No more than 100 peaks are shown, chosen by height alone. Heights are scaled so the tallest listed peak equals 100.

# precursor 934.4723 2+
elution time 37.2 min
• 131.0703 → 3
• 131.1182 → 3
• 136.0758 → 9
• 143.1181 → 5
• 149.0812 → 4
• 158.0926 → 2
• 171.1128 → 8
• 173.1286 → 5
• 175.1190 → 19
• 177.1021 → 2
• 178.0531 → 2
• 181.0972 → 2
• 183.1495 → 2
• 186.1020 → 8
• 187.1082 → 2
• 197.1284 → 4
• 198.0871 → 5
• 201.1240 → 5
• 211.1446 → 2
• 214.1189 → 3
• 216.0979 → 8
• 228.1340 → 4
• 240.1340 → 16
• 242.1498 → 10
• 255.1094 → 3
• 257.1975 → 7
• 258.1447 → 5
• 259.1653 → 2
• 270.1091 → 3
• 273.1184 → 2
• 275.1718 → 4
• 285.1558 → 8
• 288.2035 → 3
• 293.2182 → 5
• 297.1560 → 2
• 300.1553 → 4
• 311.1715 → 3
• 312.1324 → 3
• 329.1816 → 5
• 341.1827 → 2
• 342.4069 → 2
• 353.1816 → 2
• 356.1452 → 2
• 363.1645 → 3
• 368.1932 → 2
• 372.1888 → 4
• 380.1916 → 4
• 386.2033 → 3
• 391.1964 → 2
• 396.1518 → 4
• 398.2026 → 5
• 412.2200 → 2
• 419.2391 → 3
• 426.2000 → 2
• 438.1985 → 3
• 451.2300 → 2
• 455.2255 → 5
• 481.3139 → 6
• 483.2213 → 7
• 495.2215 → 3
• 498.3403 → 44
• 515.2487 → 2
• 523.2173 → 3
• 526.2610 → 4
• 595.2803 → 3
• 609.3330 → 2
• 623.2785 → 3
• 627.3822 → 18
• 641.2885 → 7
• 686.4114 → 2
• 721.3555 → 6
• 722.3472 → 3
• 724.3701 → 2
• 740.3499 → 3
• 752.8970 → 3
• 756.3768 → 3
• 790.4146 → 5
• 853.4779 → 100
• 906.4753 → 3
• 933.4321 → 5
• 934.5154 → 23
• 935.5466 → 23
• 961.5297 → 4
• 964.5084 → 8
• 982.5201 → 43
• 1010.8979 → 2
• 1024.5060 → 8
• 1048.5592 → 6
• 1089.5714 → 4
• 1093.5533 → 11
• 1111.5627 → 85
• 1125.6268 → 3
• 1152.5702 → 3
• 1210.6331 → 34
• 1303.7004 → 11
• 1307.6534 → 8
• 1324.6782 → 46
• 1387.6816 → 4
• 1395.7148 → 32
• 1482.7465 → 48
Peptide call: GSLQSANVEEPEEPLLR (0.99)
Molecular formula: C79H130N22O30
Monoisotopic mass: 1866.9323 Da
Intensity explained: 69%
Precursor neutral mass: 1866.930 Da
What each peak is:
y7 853.4779
y9 1111.5627
y13 1482.7465
y11 1324.6782
y4 498.3403
y8 982.5201
y10 1210.6331
y12 1395.7148
y1 175.1190
y5 627.3822
b3-H2O 240.1340
y9-H2O 1093.5533
int LQ 242.1498
int QS 216.0979
y8-H2O 964.5084
int ANV 285.1558
y11-NH3 1307.6534
b7-NH3 641.2885
y4-NH3 481.3139
int SL 201.1240
b3 258.1447
int QS-H2O 198.0871
int SLQ 329.1816
int SL-CO 173.1286
b5-H2O 455.2255
int SANV 372.1888
b6-H2O 526.2610
b4 386.2033
int SLQ-H2O 311.1715
y2 288.2035
int NV 214.1189
int SAN-H2O 255.1094
int SAN 273.1184
b4-H2O 368.1932
int EEP 356.1452
y1-NH3 158.0926
int PL-CO 183.1495
int PL 211.1446

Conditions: Protonema extracts; anti-GFP (GFP-Trap) immunoprecipitation of Citrine-tagged AARE; SDS-PAGE band excision or on-bead trypsin digestion, C18 StageTips; nanoLC-MS/MS on Orbitrap Q Exactive Plus; Mascot and MaxQuant label-free quantification. Proteins were digested with trypsin.